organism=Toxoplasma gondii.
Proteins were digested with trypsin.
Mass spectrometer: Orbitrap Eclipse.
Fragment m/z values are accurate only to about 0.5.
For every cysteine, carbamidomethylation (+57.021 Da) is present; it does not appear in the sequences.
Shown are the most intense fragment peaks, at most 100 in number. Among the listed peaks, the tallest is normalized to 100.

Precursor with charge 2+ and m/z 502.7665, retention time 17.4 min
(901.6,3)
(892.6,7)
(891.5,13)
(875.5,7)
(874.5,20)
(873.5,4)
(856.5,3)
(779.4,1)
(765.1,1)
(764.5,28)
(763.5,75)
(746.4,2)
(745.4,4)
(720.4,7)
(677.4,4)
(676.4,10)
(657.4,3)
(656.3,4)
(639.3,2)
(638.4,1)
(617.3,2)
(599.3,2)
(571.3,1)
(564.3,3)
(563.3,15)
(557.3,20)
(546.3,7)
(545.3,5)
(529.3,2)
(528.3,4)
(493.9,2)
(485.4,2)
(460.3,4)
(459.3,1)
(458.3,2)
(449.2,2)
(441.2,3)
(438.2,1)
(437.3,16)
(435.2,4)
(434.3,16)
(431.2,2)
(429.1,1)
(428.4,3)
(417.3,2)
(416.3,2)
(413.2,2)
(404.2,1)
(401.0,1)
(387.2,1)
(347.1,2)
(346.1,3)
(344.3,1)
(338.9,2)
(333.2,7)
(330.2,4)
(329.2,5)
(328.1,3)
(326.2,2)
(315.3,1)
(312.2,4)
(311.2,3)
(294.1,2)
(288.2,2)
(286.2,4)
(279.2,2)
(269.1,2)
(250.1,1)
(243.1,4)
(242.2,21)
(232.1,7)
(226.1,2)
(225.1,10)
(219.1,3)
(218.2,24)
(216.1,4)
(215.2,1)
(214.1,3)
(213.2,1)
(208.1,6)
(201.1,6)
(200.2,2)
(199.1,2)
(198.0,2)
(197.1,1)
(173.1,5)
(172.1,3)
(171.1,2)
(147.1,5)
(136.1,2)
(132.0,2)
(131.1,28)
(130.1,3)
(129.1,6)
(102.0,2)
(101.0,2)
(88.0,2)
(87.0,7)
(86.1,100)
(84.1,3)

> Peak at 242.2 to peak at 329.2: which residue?
The step is 87.0; serine (S) has residue mass 87.0 and matches it.

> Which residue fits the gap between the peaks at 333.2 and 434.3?
The separation is 101.1, consistent with threonine (T) at residue mass 101.0.

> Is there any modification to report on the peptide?
No, there is none to report.

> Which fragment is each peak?
147.1: y1 | 218.2: y2 | 333.2: y3 | 434.3: y4 | 563.3: y5 | 676.4: y6 | 763.5: y7 | 891.5: y8 | 242.2: b2 | 329.2: b3 | 200.2: y2-18 | 201.1: y2-17 | 545.3: y5-18 | 546.3: y5-17 | 745.4: y7-18 | 873.5: y8-18 | 874.5: y8-17 | 437.3: y8-18^2+ | 225.1: b2-17 | 311.2: b3-18 | 312.2: b3-17 | 214.1: a2 | 435.2: y4 M+1 | 564.3: y5 M+1 | 677.4: y6 M+1 | 764.5: y7 M+1 | 875.5: y8-17 M+1 | 892.6: y8 M+1

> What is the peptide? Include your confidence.
IQSLETDAK
Estimated confidence: high

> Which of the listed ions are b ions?
b2 and b3.

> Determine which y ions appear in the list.
y1, y2, y3, y4, y5, y6, y7 and y8.